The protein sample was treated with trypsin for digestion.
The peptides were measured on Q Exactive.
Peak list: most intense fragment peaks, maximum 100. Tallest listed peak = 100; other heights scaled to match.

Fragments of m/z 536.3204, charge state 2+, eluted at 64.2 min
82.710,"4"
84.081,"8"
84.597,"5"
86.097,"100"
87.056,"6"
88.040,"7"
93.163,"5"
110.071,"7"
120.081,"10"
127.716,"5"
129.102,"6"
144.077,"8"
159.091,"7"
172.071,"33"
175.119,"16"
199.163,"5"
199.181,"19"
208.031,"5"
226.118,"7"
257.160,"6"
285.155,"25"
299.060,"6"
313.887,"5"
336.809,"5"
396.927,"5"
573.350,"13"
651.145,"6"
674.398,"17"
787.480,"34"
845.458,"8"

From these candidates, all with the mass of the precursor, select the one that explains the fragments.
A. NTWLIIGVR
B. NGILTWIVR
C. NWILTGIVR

B. Looking at matched b and y ions, we get 1 for A, 6 for B and 1 for C.

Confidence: 0.99
Assigned peaks: 175.12 y(1) | 573.35 y(4) | 674.40 y(5) | 787.48 y(6) | 172.07 b(2) | 285.16 b(3) | 87.06 a(1) | 144.08 a(2) | 257.16 a(3) | 86.10 imm. L/I | 159.09 imm. W